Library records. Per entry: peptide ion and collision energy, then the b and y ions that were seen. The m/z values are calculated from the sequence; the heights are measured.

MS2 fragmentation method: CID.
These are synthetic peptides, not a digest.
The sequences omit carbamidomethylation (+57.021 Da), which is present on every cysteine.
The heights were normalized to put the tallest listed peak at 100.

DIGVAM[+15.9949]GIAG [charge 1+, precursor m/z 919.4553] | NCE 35
464.217	3	y5
535.254	6	y6
603.281	6	b6
634.323	1	y7
660.302	6	b7
691.344	9	y8
773.386	100	b8
804.428	2	y9
844.423	64	b9

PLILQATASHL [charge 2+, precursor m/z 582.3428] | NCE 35
211.144	47	b2
269.161	11	y2
324.228	51	b3
356.193	10	y3
427.230	19	y4
437.312	24	b4
477.274	2	y9^2+
516.795	71	b10^2+
528.278	35	y5
533.816	3	y10^2+
565.371	30	b5
599.315	51	y6
636.408	20	b6
727.373	56	y7
737.456	9	b7
808.493	6	b8
840.457	100	y8
895.525	8	b9
953.541	83	y9
1032.584	2	b10
1066.625	7	y10

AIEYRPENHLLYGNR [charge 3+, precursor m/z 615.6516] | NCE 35
185.128	2	b2
346.183	6	y3
436.741	4	y7^2+
493.762	11	y8^2+
509.247	41	y4
555.770	79	b9^2+
606.810	4	y10^2+
622.331	64	y5
633.336	4	b5
668.854	33	b11^2+
684.860	3	y11^2+
735.415	29	y6
750.386	10	b12^2+
766.392	29	y12^2+
830.913	100	y13^2+
835.918	3	b14^2+
859.431	10	b7
887.455	2	y14^2+
973.474	13	b8
1110.533	6	b9